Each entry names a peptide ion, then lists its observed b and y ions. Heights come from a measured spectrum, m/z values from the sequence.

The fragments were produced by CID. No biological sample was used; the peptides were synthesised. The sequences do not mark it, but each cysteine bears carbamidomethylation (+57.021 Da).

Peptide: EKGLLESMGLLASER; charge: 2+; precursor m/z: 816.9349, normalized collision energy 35
(258.145, 5) [b2];
(304.162, 4) [y2];
(315.166, 3) [b3];
(373.214, 1) [y7^2+];
(379.208, 1) [b7^2+];
(391.194, 15) [y3];
(428.250, 8) [b4];
(444.728, 3) [b8^2+];
(462.231, 26) [y4];
(473.239, 1) [b9^2+];
(482.250, 2) [y9^2+];
(541.334, 10) [b5];
(546.771, 1) [y10^2+];
(575.315, 32) [y5];
(586.323, 3) [b11^2+];
(603.313, 2) [y11^2+];
(665.358, 1) [b13^2+];
(670.377, 16) [b6];
(688.366, 16) [y13^2+];
(688.399, 16) [y6];
(745.420, 69) [y7];
(752.414, 32) [y14^2+];
(757.409, 7) [b7];
(876.461, 36) [y8];
(888.450, 16) [b8];
(945.471, 8) [b9];
(963.493, 99) [y9];
(1058.555, 11) [b10];
(1092.535, 100) [y10];
(1171.639, 13) [b11];
(1205.620, 67) [y11];
(1242.676, 14) [b12];
(1318.703, 10) [y12];
(1329.708, 3) [b13];
(1375.725, 49) [y13];
(1458.751, 5) [b14];
(1503.820, 1) [y14]

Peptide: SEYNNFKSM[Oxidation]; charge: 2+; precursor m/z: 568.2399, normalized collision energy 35
(166.053, 3) [y1];
(217.082, 27) [b2];
(253.085, 22) [y2];
(321.649, 1) [y5^2+];
(378.671, 1) [y6^2+];
(380.145, 12) [b3];
(381.180, 44) [y3];
(460.203, 100) [y7^2+];
(494.188, 9) [b4];
(524.724, 3) [y8^2+];
(528.249, 46) [y4];
(608.231, 13) [b5];
(642.292, 35) [y5];
(755.299, 15) [b6];
(756.334, 47) [y6];
(883.394, 10) [b7];
(919.398, 54) [y7];
(970.427, 9) [b8]

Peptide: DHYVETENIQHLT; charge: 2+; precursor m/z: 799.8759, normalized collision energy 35
(233.150, 1) [y2];
(253.093, 16) [b2];
(363.201, 1) [y6^2+];
(370.208, 9) [y3];
(416.156, 35) [b3];
(478.246, 1) [y8^2+];
(494.704, 1) [b8^2+];
(498.267, 7) [y4];
(515.225, 16) [b4];
(542.767, 1) [y9^2+];
(551.246, 1) [b9^2+];
(592.301, 1) [y10^2+];
(611.351, 5) [y5];
(615.275, 1) [b10^2+];
(644.267, 15) [b5];
(673.833, 1) [y11^2+];
(683.805, 65) [b11^2+];
(725.394, 12) [y6];
(740.347, 100) [b12^2+];
(742.362, 18) [y12^2+];
(745.315, 5) [b6];
(854.437, 8) [y7];
(874.358, 8) [b7];
(955.484, 21) [y8];
(988.401, 9) [b8];
(1084.527, 34) [y9];
(1101.485, 17) [b9];
(1183.595, 29) [y10];
(1229.543, 19) [b10];
(1346.659, 27) [y11];
(1366.602, 1) [b11];
(1479.686, 1) [b12]

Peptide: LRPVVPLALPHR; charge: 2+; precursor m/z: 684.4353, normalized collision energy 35
(270.192, 15) [b2];
(312.178, 2) [y2];
(367.245, 1) [b3];
(388.263, 2) [b7^2+];
(402.248, 3) [y7^2+];
(409.231, 5) [y3];
(423.782, 4) [b8^2+];
(451.782, 1) [y8^2+];
(466.314, 1) [b4];
(501.316, 2) [y9^2+];
(522.315, 5) [y4];
(549.843, 4) [y10^2+];
(565.382, 5) [b5];
(593.352, 4) [y5];
(597.380, 5) [b11^2+];
(627.893, 9) [y11^2+];
(662.435, 15) [b6];
(706.436, 3) [y6];
(775.519, 3) [b7];
(803.489, 26) [y7];
(846.556, 9) [b8];
(902.557, 6) [y8];
(959.640, 18) [b9];
(1001.625, 2) [y9];
(1056.693, 1) [b10];
(1098.678, 100) [y10];
(1193.752, 20) [b11];
(1254.779, 1) [y11]

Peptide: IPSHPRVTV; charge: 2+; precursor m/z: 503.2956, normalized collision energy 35
(211.144, 3) [b2];
(218.121, 1) [b4^2+];
(219.134, 1) [y2];
(266.648, 1) [b5^2+];
(286.182, 1) [y5^2+];
(298.176, 2) [b3];
(318.202, 1) [y3];
(344.698, 1) [b6^2+];
(354.711, 14) [y6^2+];
(394.232, 4) [b7^2+];
(398.227, 16) [y7^2+];
(435.235, 15) [b4];
(444.756, 13) [b8^2+];
(446.754, 100) [y8^2+];
(474.303, 4) [y4];
(532.288, 1) [b5];
(571.356, 39) [y5];
(688.389, 1) [b6];
(708.415, 8) [y6];
(787.457, 1) [b7];
(795.447, 16) [y7];
(888.505, 2) [b8];
(892.500, 4) [y8]

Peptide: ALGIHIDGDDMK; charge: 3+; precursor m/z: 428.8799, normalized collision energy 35
(147.113, 1) [y1];
(185.128, 13) [b2];
(197.094, 1) [y3^2+];
(242.150, 1) [b3];
(278.153, 8) [y2];
(283.118, 1) [y5^2+];
(303.192, 1) [b6^2+];
(355.234, 1) [b4];
(360.706, 1) [b7^2+];
(389.216, 1) [b8^2+];
(393.180, 1) [y3];
(397.173, 2) [y7^2+];
(446.730, 1) [b9^2+];
(465.703, 3) [y8^2+];
(492.293, 1) [b5];
(504.243, 5) [b10^2+];
(508.207, 1) [y4];
(522.245, 3) [y9^2+];
(550.756, 100) [y10^2+];
(565.229, 1) [y5];
(569.763, 1) [b11^2+];
(605.377, 1) [b6];
(607.298, 8) [y11^2+];
(680.256, 1) [y6];
(720.404, 1) [b7];
(777.425, 1) [b8];
(793.340, 1) [y7];
(930.399, 1) [y8];
(1007.479, 1) [b10]

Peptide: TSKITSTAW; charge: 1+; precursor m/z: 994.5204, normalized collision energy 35
(276.134, 1) [y2];
(317.182, 2) [b3];
(377.182, 1) [y3];
(430.266, 15) [b4];
(464.214, 1) [y4];
(531.314, 18) [b5];
(565.262, 5) [y5];
(618.346, 16) [b6];
(678.346, 3) [y6];
(719.393, 34) [b7];
(790.430, 100) [b8];
(806.441, 10) [y7];
(893.473, 1) [y8]

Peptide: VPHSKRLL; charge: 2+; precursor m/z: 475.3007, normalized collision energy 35
(197.128, 1) [b2];
(211.113, 1) [b4^2+];
(245.186, 1) [y2];
(265.195, 1) [y4^2+];
(275.161, 1) [b5^2+];
(308.711, 1) [y5^2+];
(334.187, 2) [b3];
(353.211, 1) [b6^2+];
(377.240, 100) [y6^2+];
(401.287, 1) [y3];
(409.753, 2) [b7^2+];
(421.219, 1) [b4];
(425.767, 25) [y7^2+];
(529.382, 3) [y4];
(549.314, 1) [b5];
(616.414, 9) [y5];
(705.415, 1) [b6];
(753.473, 5) [y6];
(818.500, 1) [b7];
(850.526, 1) [y7]

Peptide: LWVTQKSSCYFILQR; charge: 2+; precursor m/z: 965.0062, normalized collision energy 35
(300.171, 8) [b2];
(303.178, 2) [y2];
(399.239, 6) [b3];
(416.262, 9) [y3];
(422.240, 1) [b7^2+];
(500.258, 4) [y7^2+];
(500.287, 4) [b4];
(529.346, 12) [y4];
(545.771, 1) [b9^2+];
(587.290, 2) [y9^2+];
(627.303, 2) [b10^2+];
(628.345, 9) [b5];
(651.337, 7) [y10^2+];
(676.414, 12) [y5];
(715.366, 4) [y11^2+];
(756.440, 7) [b6];
(757.379, 5) [b12^2+];
(765.890, 37) [y12^2+];
(813.921, 5) [b13^2+];
(815.424, 44) [y13^2+];
(839.477, 10) [y6];
(843.472, 14) [b7];
(908.464, 13) [y14^2+];
(930.504, 7) [b8];
(999.508, 17) [y7];
(1086.540, 32) [y8];
(1090.535, 4) [b9];
(1173.572, 100) [y9];
(1253.598, 2) [b10];
(1301.667, 43) [y10];
(1400.667, 5) [b11];
(1429.726, 10) [y11];
(1513.751, 12) [b12];
(1530.773, 16) [y12];
(1626.835, 2) [b13];
(1629.842, 3) [y13];
(1754.893, 3) [b14]

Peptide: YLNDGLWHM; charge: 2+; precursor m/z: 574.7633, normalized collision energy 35
(277.155, 30) [b2];
(287.117, 5) [y2];
(322.155, 1) [y5^2+];
(379.668, 4) [y6^2+];
(391.198, 11) [b3];
(436.690, 14) [y7^2+];
(473.197, 12) [y3];
(493.232, 7) [y8^2+];
(500.238, 15) [b8^2+];
(506.225, 9) [b4];
(563.246, 2) [b5];
(586.281, 4) [y4];
(643.302, 12) [y5];
(676.330, 2) [b6];
(758.329, 27) [y6];
(862.409, 2) [b7];
(872.372, 100) [y7];
(985.456, 4) [y8];
(999.468, 4) [b8]

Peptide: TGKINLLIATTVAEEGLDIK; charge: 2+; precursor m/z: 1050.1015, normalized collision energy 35
(375.224, 7) [y3];
(400.255, 13) [b4];
(488.308, 4) [y4];
(513.321, 5) [b10^2+];
(514.298, 6) [b5];
(537.787, 5) [y10^2+];
(545.329, 21) [y5];
(588.311, 8) [y11^2+];
(613.379, 4) [b12^2+];
(627.382, 29) [b6];
(648.898, 5) [b13^2+];
(674.372, 15) [y6];
(680.372, 2) [y13^2+];
(713.419, 9) [b14^2+];
(740.466, 55) [b7];
(793.456, 8) [y15^2+];
(803.415, 20) [y7];
(806.451, 5) [b16^2+];
(850.477, 3) [y16^2+];
(853.551, 72) [b8];
(874.452, 59) [y8];
(907.019, 5) [y17^2+];
(920.507, 18) [b18^2+];
(924.588, 42) [b9];
(971.067, 12) [y18^2+];
(973.520, 23) [y9];
(977.049, 18) [b19^2+];
(999.578, 14) [y19^2+];
(1025.635, 26) [b10];
(1074.568, 26) [y10];
(1126.683, 16) [b11];
(1175.615, 63) [y11];
(1225.751, 21) [b12];
(1246.652, 100) [y12];
(1296.789, 17) [b13];
(1359.737, 77) [y13];
(1425.831, 7) [b14];
(1472.821, 44) [y14];
(1554.874, 6) [b15];
(1585.905, 10) [y15];
(1699.948, 11) [y16];
(1724.979, 6) [b17];
(1813.032, 7) [y17];
(1840.006, 18) [b18];
(1953.090, 2) [b19]

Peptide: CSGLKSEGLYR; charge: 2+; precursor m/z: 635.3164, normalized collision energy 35
(248.070, 9) [b2];
(273.639, 1) [b5^2+];
(305.091, 38) [b3];
(317.155, 1) [b6^2+];
(319.169, 1) [y5^2+];
(338.182, 6) [y2];
(381.676, 1) [b7^2+];
(410.187, 1) [b8^2+];
(418.175, 17) [b4];
(426.732, 8) [y7^2+];
(451.266, 3) [y3];
(483.274, 3) [y8^2+];
(508.288, 36) [y4];
(511.785, 23) [y9^2+];
(546.270, 14) [b5];
(548.261, 5) [b10^2+];
(555.301, 23) [y10^2+];
(637.330, 3) [y5];
(724.362, 100) [y6];
(762.345, 12) [b7];
(819.367, 1) [b8];
(852.457, 64) [y7];
(932.451, 8) [b9];
(965.541, 10) [y8];
(1022.563, 18) [y9];
(1095.514, 9) [b10];
(1109.595, 2) [y10]

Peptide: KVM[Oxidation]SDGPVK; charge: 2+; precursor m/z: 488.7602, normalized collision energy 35
(147.113, 9) [y1];
(200.631, 2) [y4^2+];
(228.171, 5) [b2];
(246.181, 6) [y2];
(258.145, 4) [y5^2+];
(289.136, 1) [b5^2+];
(317.647, 1) [b6^2+];
(343.234, 7) [y3];
(366.173, 7) [b7^2+];
(375.179, 13) [y7^2+];
(375.206, 13) [b3];
(400.255, 100) [y4];
(415.707, 5) [b8^2+];
(424.713, 24) [y8^2+];
(462.238, 36) [b4];
(515.282, 6) [y5];
(577.265, 72) [b5];
(602.314, 21) [y6];
(634.286, 14) [b6];
(731.339, 6) [b7];
(749.350, 35) [y7];
(830.408, 42) [b8];
(848.418, 53) [y8]